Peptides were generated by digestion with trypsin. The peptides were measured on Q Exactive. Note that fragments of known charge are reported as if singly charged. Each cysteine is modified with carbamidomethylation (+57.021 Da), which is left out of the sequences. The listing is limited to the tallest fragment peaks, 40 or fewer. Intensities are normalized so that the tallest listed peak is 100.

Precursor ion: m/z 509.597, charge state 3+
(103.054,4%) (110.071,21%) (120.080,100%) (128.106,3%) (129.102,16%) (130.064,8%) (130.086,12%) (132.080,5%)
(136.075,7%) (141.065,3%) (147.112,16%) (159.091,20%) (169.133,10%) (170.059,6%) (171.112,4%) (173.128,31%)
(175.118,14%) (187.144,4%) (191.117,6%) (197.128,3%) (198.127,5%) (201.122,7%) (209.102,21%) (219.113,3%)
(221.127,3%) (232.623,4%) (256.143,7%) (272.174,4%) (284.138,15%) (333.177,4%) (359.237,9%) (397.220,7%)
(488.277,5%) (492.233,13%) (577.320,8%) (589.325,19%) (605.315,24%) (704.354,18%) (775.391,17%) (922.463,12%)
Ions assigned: Imm-F (120.080), b5 (605.315), b2 (209.102), Imm-H (110.071), Imm-W (159.091), y5 (589.325), y6 (704.354), y7 (775.391), int. PW (284.138), y1 (175.118), b4 (492.233), y8 (922.463), y3 (359.237), a5 (577.320), int. PWI (397.220), int. PW-CO (256.143), int. FA-CO (191.117), y4 (488.277), int. FA (219.113)
Candidate: HAPWIFADTEIAR
Conf.: 99%
Mods: none
Elemental formula: C71H103N19O19
Backbone bonds with an ion: 9 of 12
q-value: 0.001
Cleavage: one end was not made by the enzyme
Residues whose order the peaks leave open: H1-A2, P3-W4, I11-A12